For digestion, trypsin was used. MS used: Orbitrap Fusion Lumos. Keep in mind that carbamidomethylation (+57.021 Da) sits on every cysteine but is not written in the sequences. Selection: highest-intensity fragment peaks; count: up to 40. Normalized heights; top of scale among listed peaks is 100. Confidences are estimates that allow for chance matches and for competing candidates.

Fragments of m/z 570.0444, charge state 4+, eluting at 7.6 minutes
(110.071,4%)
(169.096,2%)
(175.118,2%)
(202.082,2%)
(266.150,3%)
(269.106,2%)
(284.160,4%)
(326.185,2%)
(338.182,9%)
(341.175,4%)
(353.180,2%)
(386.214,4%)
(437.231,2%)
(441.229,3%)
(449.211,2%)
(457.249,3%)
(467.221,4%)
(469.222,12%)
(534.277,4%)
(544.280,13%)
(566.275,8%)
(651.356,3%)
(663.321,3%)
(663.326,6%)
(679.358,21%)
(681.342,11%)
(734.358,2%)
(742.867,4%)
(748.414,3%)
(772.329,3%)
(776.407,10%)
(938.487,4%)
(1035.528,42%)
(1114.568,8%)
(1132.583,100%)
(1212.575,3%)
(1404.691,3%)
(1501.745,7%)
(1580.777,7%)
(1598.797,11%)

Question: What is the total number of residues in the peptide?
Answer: Its length is 22 residues.

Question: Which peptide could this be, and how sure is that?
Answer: LSHMPLPPASNPPGTVHSAPNR (99%)

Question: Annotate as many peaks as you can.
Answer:
175.118	y1
386.214	y3
457.249	y4
544.280	y5
681.342	y6
341.175	y6²⁺
441.229	y8²⁺
938.487	y9
1035.528	y10
1132.583	y11
1404.691	y14
1501.745	y15
1598.797	y16
338.182	b3
469.222	b4
566.275	b5
679.358	b6
776.407	b7
437.231	b8²⁺
663.326	y6-H2O
1114.568	y11-H2O
742.867	y15-NH3²⁺
1580.777	y16-H2O
748.414	a7
169.096	int(PA)
202.082	int(SN)
266.150	int(PPA)
269.106	int(HM)
353.180	int(PPAS)
467.221	int(PPASN)
110.071	H immonium

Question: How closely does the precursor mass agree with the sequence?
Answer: Theory gives m/z 570.0444; the error is then 0.0 ppm.

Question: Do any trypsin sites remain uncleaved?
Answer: There are none.

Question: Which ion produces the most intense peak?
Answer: Identity of m/z 1132.583: y11 - the last 11 residues (PPGTVHSAPNR), charge 1+.